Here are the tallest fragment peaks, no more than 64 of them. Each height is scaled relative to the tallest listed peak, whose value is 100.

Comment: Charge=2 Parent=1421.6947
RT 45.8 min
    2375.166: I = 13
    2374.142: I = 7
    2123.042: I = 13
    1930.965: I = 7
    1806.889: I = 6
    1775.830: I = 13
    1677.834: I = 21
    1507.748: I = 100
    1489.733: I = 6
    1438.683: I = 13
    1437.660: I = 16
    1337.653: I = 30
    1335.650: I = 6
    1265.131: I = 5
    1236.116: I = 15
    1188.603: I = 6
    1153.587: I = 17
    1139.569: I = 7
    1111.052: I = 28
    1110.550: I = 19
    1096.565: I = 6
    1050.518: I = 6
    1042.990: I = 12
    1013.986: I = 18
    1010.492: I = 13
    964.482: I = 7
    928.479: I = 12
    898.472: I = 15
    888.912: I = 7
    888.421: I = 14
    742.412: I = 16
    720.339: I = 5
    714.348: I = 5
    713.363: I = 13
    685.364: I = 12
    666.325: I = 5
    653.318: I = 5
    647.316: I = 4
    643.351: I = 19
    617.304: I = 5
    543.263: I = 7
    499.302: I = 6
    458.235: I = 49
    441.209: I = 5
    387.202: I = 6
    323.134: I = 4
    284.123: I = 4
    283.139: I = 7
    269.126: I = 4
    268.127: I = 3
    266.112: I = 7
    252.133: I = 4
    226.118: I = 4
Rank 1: GEQGPPGPP[Oxidation]GFQGLP[Oxidation]GPSGPAGEVGKPGER
Chance of being right: 0.40
Neutral mass: 2841.375 Da
Identified fragments:
    2375.166: I = 13 ?
    2374.142: I = 7 y25+
    2123.042: I = 13 y22+
    1930.965: I = 7 ?
    1806.889: I = 6 ?
    1775.830: I = 13 ?
    1677.834: I = 21 y18+
    1507.748: I = 100 y16+
    1489.733: I = 6 y16-H2O+
    1438.683: I = 13 ?
    1437.660: I = 16 ?
    1337.653: I = 30 ?
    1335.650: I = 6 b14+
    1265.131: I = 5 ?
    1236.116: I = 15 y26++
    1188.603: I = 6 ?
    1153.587: I = 17 y12+
    1139.569: I = 7 ?
    1111.052: I = 28 y23++ iso1
    1110.550: I = 19 y23++
    1096.565: I = 6 y11+
    1050.518: I = 6 ?
    1042.990: I = 12 ?
    1013.986: I = 18 ?
    1010.492: I = 13 ?
    964.482: I = 7 ?
    928.479: I = 12 y9+
    898.472: I = 15 ?
    888.912: I = 7 ?
    888.421: I = 14 ?
    742.412: I = 16 y7+
    720.339: I = 5 b8+
    714.348: I = 5 ?
    713.363: I = 13 ?
    685.364: I = 12 ?
    666.325: I = 5 ?
    653.318: I = 5 ?
    647.316: I = 4 ?
    643.351: I = 19 y6+
    617.304: I = 5 ?
    543.263: I = 7 ?
    499.302: I = 6 ?
    458.235: I = 49 y4+
    441.209: I = 5 y4-NH3+
    387.202: I = 6 ?
    323.134: I = 4 ?
    284.123: I = 4 PGE internal
    283.139: I = 7 QGP internal
    269.126: I = 4 ?
    268.127: I = 3 GPP[Oxidation] internal
    266.112: I = 7 PGE-H2O internal
    252.133: I = 4 GPP internal
    226.118: I = 4 GPA internal

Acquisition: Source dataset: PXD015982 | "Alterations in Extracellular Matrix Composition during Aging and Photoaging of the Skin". Taxonomy: Homo sapiens. Cryo-milled skin was extracted step-wise into a cellular fraction (NaCl/CHAPS), a soluble ECM fraction (chaotrope) and an insoluble ECM fraction (CNBr digest). Each fraction was digested by FASP with trypsin and analysed by nanoLC C18 120-min gradient on an LTQ Orbitrap Velos with top-20 CID. Sample conditions: material: skin, hip; extract: insoluble ECM fraction (CNBr digest). The protein sample was treated with trypsin for digestion. These spectra were measured on LTQ Orbitrap Velos.